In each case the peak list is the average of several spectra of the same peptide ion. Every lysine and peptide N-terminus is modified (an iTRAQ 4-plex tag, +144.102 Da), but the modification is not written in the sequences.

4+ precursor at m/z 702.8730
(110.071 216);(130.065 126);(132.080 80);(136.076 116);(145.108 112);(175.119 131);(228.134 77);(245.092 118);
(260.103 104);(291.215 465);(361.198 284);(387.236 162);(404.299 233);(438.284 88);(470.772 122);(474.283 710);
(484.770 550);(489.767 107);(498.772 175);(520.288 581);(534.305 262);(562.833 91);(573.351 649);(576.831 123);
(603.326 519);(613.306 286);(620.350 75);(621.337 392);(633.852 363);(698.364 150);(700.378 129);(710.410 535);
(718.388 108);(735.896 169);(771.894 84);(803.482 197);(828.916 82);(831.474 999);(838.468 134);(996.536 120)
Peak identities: 110.071 immonium H; 145.108 tag ion; 175.119 y1; 228.134 internal-LN; 361.198 y2; 387.236 b2; 474.283 y3; 484.770 b7 2+; 489.767 y8-H2O 2+; 498.772 y8 2+; 520.288 b8 2+; 534.305 b3; 573.351 y4; 576.831 b9 2+; 603.326 b4-H2O; 613.306 y11 2+; 621.337 b4; 633.852 b10 2+; 698.364 y13 2+; 700.378 b5-H2O; 710.410 y5; 718.388 b5; 735.896 b12 2+; 771.894 y14 2+; 803.482 a6; 828.916 y15 2+; 831.474 b6; 838.468 y6; 996.536 y8
Leading candidate: ELFSPLHALNFGIGGDGTQHVLWR (confident, 99%)
Backbone bonds with an ion: 19 of 23 | Order not fixed by the main ion series: E1-L2, G14-D16, G17-T18

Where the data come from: Sample origin: Plasmodium falciparum. Dissociation method: HCD.